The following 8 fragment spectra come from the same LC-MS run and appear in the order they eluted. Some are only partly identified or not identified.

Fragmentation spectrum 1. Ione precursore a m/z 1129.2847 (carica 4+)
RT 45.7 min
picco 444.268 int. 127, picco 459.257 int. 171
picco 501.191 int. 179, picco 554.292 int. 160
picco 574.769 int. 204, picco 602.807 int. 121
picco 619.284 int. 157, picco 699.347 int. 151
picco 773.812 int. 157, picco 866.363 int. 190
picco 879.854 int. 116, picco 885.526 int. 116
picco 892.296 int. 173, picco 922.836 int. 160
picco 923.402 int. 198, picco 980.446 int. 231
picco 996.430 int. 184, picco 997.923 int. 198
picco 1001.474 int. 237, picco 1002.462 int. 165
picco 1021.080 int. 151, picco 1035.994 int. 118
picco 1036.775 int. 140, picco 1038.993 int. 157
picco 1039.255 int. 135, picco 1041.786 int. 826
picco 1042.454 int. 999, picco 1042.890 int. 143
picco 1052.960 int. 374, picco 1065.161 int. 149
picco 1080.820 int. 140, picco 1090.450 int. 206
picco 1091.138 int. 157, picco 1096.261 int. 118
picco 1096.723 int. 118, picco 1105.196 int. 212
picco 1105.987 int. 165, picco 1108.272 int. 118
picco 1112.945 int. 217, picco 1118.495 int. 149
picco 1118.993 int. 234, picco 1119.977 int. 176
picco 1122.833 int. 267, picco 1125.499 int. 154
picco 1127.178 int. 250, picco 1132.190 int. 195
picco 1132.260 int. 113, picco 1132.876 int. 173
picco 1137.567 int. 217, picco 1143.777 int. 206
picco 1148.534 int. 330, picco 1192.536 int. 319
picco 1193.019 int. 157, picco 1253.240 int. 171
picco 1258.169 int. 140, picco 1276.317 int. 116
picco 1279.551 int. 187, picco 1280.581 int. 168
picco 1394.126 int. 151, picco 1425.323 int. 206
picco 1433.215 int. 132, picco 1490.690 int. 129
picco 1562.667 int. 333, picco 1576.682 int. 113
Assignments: none
Proposed peptide: unknown

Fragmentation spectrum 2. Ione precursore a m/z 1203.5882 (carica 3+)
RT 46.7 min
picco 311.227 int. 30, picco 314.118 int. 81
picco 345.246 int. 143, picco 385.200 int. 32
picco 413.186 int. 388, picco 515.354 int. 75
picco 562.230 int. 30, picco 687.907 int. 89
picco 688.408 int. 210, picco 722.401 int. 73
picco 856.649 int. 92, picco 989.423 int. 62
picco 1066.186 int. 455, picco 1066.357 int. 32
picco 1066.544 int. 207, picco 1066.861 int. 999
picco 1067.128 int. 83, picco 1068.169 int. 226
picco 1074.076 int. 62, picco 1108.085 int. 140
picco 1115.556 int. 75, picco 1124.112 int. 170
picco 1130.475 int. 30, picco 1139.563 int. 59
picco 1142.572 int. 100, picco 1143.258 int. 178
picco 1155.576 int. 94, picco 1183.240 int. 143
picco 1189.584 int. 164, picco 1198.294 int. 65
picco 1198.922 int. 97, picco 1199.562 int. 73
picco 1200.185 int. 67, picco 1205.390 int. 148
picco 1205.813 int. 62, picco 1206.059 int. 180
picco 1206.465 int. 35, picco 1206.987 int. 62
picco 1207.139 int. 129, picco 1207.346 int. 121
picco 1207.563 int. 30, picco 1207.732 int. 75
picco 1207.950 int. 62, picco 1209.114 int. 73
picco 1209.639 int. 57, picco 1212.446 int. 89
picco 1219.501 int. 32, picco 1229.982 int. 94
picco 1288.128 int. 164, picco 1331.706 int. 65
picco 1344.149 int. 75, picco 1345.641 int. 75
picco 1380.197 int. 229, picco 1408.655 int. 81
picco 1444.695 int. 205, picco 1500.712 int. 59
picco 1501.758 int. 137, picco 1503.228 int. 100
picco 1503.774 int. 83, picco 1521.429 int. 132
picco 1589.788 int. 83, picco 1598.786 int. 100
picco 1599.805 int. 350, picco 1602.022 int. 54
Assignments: y_3 +VVK 345.246, y_5 +VA 515.354, y_13(2+) 687.907, y_24(2+) 1344.149, y_25(2+) +E 1408.655, y_27(2+) +LA 1500.712, y_29(2+) +PV 1598.786, b_3 +C(pyrocam)GL 314.118, b_4 +V 413.186, b_7 +PVL 722.401, b_11 1199.562, y_29-H2O(2+) 1589.788
Proposed peptide: C(pyrocam)GLVPVLAENYETEGTDC(cam)KDTPEKGYLAVAVVK
Chance of being right: 40%
Alternative assignments: anything else [60%]

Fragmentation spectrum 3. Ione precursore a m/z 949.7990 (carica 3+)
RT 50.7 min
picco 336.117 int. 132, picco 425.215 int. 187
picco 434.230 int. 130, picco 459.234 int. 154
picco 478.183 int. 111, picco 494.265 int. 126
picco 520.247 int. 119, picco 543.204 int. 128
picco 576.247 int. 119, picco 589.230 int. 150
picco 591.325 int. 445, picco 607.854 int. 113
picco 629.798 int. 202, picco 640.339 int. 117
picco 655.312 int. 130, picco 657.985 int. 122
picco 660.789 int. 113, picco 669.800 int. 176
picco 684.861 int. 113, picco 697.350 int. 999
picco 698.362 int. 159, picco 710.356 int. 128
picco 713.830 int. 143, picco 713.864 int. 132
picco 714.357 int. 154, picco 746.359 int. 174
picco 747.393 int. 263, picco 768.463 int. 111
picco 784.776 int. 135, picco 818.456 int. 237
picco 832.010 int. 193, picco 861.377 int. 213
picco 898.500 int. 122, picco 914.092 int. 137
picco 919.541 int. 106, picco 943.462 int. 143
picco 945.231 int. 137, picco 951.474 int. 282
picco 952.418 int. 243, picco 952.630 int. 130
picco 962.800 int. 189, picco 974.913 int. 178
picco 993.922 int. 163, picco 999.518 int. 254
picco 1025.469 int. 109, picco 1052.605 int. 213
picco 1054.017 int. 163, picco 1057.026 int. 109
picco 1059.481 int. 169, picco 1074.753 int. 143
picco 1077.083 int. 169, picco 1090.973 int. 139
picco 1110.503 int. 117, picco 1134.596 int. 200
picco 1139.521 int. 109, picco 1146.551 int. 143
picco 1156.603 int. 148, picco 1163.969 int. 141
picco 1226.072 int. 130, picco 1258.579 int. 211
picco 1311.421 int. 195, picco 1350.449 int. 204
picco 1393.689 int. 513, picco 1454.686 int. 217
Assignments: y_4 494.265, y_5 +P 591.325, y_7 +VQ 818.456, y_11 1393.689, y_11(2+) 697.350, b_11 1258.579, b_13 +PV 1454.686, int YN(deam)G 336.117, int NNPV 425.215, int PYWE 576.247
Proposed peptide: AYYN(deam)GISLFNNPVPYWEVQPATFR
Chance of being right: 45%
Alternative assignments: AYYNGISLFN(deam)NPVPYWEVQPATFR [5%]; AYYNGISLFNN(deam)PVPYWEVQPATFR [5%]; anything else [45%]
The peaks do not settle the modification site.

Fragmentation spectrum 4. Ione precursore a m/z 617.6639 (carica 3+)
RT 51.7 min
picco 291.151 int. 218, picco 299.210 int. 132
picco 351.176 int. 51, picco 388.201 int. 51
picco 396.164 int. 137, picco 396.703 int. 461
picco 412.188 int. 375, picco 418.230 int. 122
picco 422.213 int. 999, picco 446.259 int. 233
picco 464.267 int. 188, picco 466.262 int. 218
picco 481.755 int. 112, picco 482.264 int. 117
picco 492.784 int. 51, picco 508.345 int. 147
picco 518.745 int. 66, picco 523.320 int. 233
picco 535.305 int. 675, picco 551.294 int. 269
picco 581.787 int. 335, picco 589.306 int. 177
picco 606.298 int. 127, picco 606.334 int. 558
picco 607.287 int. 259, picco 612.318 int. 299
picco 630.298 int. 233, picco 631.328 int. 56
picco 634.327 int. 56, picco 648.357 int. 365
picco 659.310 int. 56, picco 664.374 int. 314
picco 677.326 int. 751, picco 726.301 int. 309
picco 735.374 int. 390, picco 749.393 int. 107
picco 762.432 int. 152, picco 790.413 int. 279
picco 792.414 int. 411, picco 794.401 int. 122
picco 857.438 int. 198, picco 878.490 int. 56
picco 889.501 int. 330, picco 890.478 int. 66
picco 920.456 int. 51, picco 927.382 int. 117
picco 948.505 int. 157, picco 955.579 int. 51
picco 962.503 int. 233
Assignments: y_4 446.259, y_5 +C(cam) 606.298, y_6 +A 677.326, y_7 +I 790.413, b_3 +(carb)-VAH 351.176, b_4 +A 422.213, b_5 +L 535.305, b_6 +A 606.334, b_7 +E 735.374, b_8(2+) +G 396.703, b_10 +LG 962.503, b_10(2+) 481.755, y_6-H2O 659.310
Proposed peptide: (carb)-VAHALAEGLGVIAC(cam)IGEK
Chance of being right: 90%
Modified residues: carbamylation on the N-terminus and carbamidomethylation on C14 | Theoretical neutral mass: 1849.9720 Da

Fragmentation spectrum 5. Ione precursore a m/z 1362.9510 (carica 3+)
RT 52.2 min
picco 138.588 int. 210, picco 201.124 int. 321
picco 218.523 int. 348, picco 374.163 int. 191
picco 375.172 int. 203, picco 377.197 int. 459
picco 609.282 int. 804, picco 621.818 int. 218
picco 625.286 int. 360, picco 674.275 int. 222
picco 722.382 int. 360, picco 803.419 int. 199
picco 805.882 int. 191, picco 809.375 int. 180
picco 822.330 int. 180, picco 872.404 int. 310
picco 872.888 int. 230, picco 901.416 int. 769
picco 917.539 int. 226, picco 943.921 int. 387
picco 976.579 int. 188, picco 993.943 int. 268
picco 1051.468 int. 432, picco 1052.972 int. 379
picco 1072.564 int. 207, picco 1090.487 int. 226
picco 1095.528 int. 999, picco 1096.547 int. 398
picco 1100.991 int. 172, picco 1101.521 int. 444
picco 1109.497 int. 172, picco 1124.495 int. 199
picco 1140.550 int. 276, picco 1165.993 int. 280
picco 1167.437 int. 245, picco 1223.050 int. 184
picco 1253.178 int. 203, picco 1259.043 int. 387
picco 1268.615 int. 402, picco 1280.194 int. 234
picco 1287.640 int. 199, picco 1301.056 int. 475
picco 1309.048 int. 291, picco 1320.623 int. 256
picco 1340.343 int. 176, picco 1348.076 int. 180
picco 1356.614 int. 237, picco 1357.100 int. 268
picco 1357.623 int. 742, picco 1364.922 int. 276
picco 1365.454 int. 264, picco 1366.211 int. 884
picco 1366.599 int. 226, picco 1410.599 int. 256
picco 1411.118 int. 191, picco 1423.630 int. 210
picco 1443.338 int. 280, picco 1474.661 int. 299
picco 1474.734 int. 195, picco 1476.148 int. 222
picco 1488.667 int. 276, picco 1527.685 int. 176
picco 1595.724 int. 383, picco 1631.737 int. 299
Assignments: y_3 +MAR 377.197, y_5 +TM 609.282, y_6 +L 722.382, y_9 +PEF 1095.528, y_11 +DF 1357.623, y_15(2+) 872.404, y_18(2+) +ADG 993.943, y_19(2+) +D 1051.468, y_20(2+) +V 1100.991, b_2 +SL 201.124, b_11 1140.550, b_12 +Q 1268.615, y_14-H2O(2+) 805.882, b_8-H2O 809.375, b_13-NH3 1366.599
Proposed peptide: SLGQNPTEAELQDM(ox)INEVDADGN(deam)GTIDFPEFLTMMAR
Chance of being right: 70%
Alternative assignments: SLGQNPTEAELQDM(ox)INEVDADGNGTIDFPEFLTMMAR as its M+1 isotope [5%]; anything else [25%]
The extra dalton could be deamidation or an isotope peak.

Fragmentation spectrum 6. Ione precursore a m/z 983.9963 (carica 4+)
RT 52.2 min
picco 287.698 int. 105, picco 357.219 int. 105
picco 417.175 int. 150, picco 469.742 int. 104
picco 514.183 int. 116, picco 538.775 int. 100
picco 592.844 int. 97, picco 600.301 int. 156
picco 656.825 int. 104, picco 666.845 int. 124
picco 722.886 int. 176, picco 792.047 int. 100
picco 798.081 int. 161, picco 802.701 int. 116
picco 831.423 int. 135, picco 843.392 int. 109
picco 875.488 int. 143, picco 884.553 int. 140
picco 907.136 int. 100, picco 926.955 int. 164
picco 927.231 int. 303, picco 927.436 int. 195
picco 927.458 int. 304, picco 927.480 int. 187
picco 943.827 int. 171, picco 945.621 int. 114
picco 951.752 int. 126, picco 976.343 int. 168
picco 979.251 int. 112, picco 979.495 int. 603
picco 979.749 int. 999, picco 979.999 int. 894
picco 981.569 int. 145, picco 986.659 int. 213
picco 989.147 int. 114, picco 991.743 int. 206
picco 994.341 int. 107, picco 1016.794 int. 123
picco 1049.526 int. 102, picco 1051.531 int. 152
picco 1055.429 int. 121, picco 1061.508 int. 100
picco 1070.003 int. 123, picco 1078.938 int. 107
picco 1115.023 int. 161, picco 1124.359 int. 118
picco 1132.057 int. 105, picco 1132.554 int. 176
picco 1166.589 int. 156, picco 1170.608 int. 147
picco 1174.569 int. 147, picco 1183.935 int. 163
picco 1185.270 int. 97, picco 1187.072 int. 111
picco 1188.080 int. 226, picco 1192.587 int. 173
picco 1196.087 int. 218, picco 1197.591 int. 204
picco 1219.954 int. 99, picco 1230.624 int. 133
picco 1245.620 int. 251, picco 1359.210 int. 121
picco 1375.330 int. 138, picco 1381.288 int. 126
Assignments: none
Proposed peptide: no confident match

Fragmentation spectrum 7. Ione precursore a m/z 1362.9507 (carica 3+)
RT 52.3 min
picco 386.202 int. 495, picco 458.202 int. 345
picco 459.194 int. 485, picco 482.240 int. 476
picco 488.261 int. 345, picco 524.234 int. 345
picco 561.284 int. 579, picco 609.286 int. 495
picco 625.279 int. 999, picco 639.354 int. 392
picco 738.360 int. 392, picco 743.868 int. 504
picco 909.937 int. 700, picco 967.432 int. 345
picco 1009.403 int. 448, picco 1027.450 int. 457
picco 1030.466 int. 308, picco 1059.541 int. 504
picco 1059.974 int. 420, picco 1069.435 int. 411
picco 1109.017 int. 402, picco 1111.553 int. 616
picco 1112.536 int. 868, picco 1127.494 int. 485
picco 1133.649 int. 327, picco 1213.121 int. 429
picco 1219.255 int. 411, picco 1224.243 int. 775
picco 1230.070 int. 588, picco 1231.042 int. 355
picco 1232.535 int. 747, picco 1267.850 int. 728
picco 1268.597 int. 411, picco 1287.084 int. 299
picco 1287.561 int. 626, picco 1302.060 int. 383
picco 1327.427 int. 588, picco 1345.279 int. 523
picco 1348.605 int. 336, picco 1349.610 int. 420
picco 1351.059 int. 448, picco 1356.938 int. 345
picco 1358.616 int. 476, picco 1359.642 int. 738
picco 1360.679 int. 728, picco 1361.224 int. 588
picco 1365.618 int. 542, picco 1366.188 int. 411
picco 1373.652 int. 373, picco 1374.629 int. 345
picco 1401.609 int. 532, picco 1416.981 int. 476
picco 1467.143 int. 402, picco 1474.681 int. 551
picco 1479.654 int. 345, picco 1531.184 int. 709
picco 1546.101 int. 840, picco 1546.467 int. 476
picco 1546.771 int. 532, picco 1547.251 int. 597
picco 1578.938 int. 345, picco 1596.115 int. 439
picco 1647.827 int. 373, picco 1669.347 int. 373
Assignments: y_4 524.234, y_5 +T 625.279, y_6 +L 738.360, y_12(2+) 743.868, y_20(2+) 1109.017, y_23(2+) +INE 1287.084, b_4 386.202, b_10 1027.450, b_12 +LQ 1268.597, y_5-CH4SO 561.284, y_25-NH3(2+) 1401.609, b_5-H2O 482.240, b_13-H2O 1365.618, p-H2O(3+) 1356.938
Proposed peptide: SLGQNPTEAELQDMINEVDADGN(deam)GTIDFPEFLTMM(ox)AR
Chance of being right: 30%
Alternative assignments: SLGQNPTEAELQDMINEVDADGN(deam)GTIDFPEFLTM(ox)MAR [25%]; SLGQNPTEAELQDMIN(deam)EVDADGNGTIDFPEFLTM(ox)MAR [5%]; anything else [40%]
The peaks do not settle the modification site.

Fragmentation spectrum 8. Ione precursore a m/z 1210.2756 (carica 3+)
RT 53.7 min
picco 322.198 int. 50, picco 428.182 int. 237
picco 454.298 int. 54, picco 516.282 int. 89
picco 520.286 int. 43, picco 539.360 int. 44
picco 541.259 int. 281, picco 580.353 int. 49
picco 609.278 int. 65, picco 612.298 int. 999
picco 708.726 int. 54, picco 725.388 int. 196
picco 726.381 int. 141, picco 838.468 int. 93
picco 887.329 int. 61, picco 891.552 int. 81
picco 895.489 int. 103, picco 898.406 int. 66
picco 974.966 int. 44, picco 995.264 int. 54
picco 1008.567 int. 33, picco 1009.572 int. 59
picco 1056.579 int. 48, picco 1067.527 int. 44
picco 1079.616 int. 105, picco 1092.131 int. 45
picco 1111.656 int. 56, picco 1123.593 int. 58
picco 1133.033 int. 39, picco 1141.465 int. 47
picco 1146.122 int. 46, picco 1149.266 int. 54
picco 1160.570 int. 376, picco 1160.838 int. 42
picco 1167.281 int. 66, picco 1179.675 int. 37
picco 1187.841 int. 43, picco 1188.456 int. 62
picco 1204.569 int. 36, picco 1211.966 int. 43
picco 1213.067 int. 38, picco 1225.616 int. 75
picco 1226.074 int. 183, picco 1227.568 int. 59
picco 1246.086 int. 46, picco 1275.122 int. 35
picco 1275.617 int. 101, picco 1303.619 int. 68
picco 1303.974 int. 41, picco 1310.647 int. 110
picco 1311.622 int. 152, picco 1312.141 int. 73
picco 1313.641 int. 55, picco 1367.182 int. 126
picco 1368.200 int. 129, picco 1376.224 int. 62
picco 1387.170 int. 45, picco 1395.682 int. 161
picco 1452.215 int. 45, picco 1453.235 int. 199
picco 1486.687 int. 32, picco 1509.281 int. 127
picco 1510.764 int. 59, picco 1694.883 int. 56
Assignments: y_18(2+) 1067.527, y_22(2+) 1275.122, y_23(2+) +A 1310.647, y_24(2+) +L 1367.182, y_25(2+) +G 1395.682, y_26(2+) +I 1452.215, b_7 726.381, b_10 +IGL 1009.572, b_12 +AV 1179.675, y_11-H2O 1303.619, y_25-NH3(2+) 1387.170, y_22(2+) iso1 1275.617
Proposed peptide: (carb)-AQADIALIGLAVMGQNLILNMNDHGFVVC(cam)AFNR
Chance of being right: 30%
Alternative assignments: anything else [70%]

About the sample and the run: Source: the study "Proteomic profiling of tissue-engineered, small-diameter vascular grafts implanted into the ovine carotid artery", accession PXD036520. The sample comes from Ovis aries. The digestion used trypsin. Measurements were performed with timsTOF Pro as the instrument.